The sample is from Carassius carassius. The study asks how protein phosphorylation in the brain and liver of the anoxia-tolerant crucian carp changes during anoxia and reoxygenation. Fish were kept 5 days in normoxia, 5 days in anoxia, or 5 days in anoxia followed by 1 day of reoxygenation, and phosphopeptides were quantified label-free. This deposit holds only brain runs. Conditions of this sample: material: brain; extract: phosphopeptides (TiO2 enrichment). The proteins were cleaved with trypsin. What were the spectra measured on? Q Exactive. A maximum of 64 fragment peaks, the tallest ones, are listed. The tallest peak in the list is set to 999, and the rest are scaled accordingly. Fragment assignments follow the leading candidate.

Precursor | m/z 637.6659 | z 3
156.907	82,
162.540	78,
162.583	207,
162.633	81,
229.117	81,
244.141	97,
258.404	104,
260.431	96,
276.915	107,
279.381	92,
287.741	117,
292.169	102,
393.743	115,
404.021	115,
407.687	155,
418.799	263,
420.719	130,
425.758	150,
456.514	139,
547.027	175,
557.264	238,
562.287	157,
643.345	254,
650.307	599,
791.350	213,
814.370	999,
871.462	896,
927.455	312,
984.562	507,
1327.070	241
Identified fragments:
y5+	643.345
y7+ +DL	871.462
b2+ +SR	244.141
b5+ +PTD	557.264
b7+ +QE	814.370
b7++	407.687
b8+ +L	927.455
internal-LD	229.117
Proposed sequence: SRPTDQELLDLYGLYK
Match confidence: strong
Mass error: -1.4 ppm | Observed mass: 1909.976 Da | Stretches of unproven order: S1-R2, P3-D5, Q6-E7, D10-L11, Y12-K16